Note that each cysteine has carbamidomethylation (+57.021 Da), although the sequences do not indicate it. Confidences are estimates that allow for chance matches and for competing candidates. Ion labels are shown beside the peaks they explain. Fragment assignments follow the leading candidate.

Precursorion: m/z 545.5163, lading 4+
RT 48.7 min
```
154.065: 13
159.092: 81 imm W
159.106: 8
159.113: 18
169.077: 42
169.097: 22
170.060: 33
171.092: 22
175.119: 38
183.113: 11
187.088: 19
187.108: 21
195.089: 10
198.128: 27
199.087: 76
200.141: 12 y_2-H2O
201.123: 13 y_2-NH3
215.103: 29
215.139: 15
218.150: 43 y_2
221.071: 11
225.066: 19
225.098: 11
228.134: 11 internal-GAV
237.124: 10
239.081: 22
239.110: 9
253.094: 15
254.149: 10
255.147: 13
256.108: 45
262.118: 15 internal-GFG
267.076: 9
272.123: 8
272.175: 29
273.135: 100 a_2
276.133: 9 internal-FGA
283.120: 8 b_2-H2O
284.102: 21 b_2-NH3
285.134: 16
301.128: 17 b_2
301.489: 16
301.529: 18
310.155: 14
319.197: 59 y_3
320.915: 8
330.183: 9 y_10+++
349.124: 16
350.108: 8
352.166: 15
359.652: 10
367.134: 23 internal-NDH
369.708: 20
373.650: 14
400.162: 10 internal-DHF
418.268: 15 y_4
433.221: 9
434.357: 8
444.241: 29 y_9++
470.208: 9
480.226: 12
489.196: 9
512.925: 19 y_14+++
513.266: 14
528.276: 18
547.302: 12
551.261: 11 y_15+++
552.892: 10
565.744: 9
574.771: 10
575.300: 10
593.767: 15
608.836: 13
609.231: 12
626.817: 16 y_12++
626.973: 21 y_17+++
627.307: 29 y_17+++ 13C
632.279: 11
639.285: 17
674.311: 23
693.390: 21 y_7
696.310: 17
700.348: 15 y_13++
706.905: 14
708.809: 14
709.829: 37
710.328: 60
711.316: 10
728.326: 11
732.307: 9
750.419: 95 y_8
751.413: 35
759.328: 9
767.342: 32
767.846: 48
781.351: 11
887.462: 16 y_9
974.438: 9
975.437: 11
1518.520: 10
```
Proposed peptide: NWINDHFTYTHGFGAVTAK (almost certain, 99%)
Calculated mass: 2178.0283 Da
Error: +3.6 ppm
Share of listed intensity explained: 35%
Bond coverage: 12 of 18
Protein: UPF0182 protein OGH68_24340 (OGH68_24340, A0ABY6II32)
Location: 431-449
Neutral mass: 2178.036 Da
Stretches of unproven order: N1-W2, I3-N4, T8-Y9, F13-A15, A18-K19

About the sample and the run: Sample source (organism): Streptomyces peucetius subsp. caesius. Peptides were generated by digestion with trypsin. Measured on Q Exactive HF (HCD).